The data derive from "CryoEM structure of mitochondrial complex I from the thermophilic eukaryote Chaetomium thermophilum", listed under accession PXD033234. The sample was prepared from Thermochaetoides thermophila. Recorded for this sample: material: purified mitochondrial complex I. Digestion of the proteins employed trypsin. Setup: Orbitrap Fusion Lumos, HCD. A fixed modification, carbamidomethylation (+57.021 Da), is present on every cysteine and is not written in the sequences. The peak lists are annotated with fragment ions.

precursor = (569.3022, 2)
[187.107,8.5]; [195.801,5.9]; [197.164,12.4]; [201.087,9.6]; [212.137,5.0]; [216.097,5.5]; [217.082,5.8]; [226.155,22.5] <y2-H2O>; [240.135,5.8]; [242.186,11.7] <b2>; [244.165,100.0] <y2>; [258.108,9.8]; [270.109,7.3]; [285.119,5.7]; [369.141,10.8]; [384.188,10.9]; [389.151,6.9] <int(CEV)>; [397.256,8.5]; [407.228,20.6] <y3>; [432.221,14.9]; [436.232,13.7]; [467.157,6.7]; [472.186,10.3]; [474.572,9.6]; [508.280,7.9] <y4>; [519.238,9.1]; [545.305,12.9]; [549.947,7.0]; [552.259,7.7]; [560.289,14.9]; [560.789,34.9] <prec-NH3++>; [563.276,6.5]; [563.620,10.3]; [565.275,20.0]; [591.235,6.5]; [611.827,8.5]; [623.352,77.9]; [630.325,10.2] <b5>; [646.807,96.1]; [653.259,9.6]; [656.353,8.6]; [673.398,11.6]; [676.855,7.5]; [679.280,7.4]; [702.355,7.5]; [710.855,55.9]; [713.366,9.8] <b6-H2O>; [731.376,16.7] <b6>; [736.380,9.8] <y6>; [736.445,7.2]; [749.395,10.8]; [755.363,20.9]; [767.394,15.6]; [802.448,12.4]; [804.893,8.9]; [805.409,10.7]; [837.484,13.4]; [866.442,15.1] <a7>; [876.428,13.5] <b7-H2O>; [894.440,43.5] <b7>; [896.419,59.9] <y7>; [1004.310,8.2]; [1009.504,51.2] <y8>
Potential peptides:
1. KLCEVTYPK - very strong
Error: -0.1 ppm | Intensity explained: 40% | Bonds covered: 6 of 8 | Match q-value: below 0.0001 | Protein match: Transmembrane 9 superfamily member (CTHT_0037530, G0S7Z3) | Protein positions: 114-122 | Taxon: Chaetomium thermophilum | Neutral mass: 1136.590 Da